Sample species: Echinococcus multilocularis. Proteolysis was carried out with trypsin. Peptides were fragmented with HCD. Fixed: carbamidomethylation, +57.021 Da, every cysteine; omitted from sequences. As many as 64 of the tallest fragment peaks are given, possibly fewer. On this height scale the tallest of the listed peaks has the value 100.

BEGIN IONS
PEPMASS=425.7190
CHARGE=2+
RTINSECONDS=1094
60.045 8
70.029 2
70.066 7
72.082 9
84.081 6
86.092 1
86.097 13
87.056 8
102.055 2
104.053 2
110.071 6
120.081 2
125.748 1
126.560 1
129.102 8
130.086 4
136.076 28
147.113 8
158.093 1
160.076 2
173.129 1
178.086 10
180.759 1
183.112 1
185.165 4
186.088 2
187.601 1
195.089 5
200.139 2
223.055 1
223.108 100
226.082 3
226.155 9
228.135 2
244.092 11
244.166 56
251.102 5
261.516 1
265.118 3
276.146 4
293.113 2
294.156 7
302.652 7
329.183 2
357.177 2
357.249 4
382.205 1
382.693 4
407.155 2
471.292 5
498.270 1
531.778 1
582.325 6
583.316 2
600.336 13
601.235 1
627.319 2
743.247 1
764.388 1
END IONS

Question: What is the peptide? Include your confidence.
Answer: SYENLPK, 0.99

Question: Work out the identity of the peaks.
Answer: 223.108 is a_2, 244.166 is y_2, 136.076 is imm. Y, 600.336 is y_5, 86.097 is imm. L/I, 244.092 is int(EN), 226.155 is y_2-H2O, 60.045 is a_1, 129.102 is y_1-H2O, 87.056 is imm. N, 147.113 is y_1, 70.066 is imm. P, 582.325 is y_5-H2O, 84.081 is imm. K-NH3, 251.102 is b_2, 471.292 is y_4, 130.086 is y_1-NH3, 357.249 is y_3, 226.082 is int(EN-H2O), 265.118 is int(YE-CO), 407.155 is int(YEN), 102.055 is imm. E, 228.135 is int(NL), 293.113 is int(YE), 357.177 is int(ENL), 200.139 is int(NL-CO), 382.205 is y_6++

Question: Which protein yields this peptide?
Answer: UTP--glucose-1-phosphate uridylyltransferase (EmuJ_000843500, A0A068Y7S5), residues 74 to 80.